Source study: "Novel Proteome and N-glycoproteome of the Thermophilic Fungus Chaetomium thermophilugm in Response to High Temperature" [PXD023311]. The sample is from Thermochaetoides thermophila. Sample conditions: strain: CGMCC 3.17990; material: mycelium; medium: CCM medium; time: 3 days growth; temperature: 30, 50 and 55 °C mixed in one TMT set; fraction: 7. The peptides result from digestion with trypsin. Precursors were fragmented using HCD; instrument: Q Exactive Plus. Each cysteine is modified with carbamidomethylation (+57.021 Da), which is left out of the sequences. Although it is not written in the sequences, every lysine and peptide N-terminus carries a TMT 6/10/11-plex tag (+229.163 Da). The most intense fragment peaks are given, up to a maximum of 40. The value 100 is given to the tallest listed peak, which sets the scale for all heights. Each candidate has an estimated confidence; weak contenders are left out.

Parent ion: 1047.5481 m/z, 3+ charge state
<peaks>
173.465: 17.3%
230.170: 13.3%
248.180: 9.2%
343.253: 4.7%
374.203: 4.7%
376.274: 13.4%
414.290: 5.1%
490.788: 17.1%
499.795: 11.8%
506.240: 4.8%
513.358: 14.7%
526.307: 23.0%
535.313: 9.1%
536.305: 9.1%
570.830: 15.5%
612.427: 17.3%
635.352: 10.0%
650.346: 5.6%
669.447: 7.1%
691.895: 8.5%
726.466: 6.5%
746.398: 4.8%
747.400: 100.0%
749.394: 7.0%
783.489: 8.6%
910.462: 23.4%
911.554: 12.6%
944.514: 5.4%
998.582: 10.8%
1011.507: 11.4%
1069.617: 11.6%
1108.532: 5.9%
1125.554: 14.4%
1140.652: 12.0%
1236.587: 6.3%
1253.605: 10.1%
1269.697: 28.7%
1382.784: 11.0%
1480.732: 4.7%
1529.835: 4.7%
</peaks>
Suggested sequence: IAVVGGGQSAAEIFMNLQNTYPNCK (prob. 99%)
Modifications: only the fixed ones
Formula: C132[13C]8H224N34[15N]2O41S2
Error: +0.8 ppm
Matched intensity: 73%
Cleavages seen: 23 of 24
Organism: Chaetomium thermophilum
Observed mass: 3139.622 Da
Order not shown by the fragments: N16-L17
Ion assignments: 376.274 = y1, 536.305 = y2, 650.346 = y3, 747.400 = y4, 374.203 = y4^2+, 910.462 = y5, 1011.507 = y6, 1125.554 = y7, 1253.605 = y8, 1480.732 = y10, 1236.587 = y20^2+, 343.253 = b1, 414.290 = b2, 513.358 = b3, 612.427 = b4, 669.447 = b5, 726.466 = b6, 783.489 = b7, 911.554 = b8, 998.582 = b9, 1069.617 = b10, 1140.652 = b11, 1269.697 = b12, 1382.784 = b13, 1529.835 = b14, 1108.532 = y7-17, 506.240 = IFMN internal, 230.170 = whole tag